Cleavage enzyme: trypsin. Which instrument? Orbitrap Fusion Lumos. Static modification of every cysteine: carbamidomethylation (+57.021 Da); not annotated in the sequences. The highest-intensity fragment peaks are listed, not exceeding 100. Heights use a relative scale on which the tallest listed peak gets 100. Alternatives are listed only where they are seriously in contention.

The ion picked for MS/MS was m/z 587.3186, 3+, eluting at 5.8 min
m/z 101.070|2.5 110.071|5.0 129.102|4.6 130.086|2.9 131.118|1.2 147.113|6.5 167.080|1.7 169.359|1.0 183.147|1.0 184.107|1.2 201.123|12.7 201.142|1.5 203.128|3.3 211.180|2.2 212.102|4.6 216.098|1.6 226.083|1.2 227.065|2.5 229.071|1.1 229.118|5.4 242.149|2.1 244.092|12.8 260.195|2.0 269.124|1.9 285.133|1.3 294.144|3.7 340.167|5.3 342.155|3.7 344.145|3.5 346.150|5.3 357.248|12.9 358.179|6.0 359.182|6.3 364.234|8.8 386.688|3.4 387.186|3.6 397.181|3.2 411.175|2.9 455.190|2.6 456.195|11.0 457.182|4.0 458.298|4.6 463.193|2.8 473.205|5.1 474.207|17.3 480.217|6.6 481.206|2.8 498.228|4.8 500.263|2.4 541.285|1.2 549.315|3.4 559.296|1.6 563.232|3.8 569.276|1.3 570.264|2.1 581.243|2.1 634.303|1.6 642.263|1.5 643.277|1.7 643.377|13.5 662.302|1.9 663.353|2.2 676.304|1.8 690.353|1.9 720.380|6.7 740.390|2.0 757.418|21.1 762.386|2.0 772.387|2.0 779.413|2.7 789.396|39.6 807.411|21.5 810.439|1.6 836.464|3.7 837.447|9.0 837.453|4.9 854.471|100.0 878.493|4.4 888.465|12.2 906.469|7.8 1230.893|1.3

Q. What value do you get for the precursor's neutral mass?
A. The neutral mass is 1758.934 Da, from (m/z − 1.00728) × 3.

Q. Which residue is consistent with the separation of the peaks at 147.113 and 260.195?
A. The spacing comes out at 113.082. That corresponds to leucine or isoleucine (L/I), residue mass 113.084.

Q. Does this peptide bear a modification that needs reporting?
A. No, nothing to report.

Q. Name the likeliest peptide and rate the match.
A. LLHGQNGSVPNGQTPLK
Est. probability: 0.99

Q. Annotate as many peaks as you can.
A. 147.113 -> y1, 260.195 -> y2, 357.248 -> y3, 458.298 -> y4, 643.377 -> y6, 757.418 -> y7, 854.471 -> y8, 364.234 -> b3, 549.315 -> b5, 663.353 -> b6, 720.380 -> b7, 807.411 -> b8, 906.469 -> b9, 559.296 -> b11 2+, 129.102 -> y1-H2O, 130.086 -> y1-NH3, 740.390 -> y7-NH3, 836.464 -> y8-H2O, 837.447 -> y8-NH3, 690.353 -> y14-NH3 2+, 789.396 -> b8-H2O, 888.465 -> b9-H2O, 779.413 -> a8, 184.107 -> PN-CO internal, 212.102 -> PN internal, 269.124 -> PNG internal, 397.181 -> PNGQ internal, 498.228 -> PNGQT internal, 101.070 -> Imm-Q, 110.071 -> Imm-H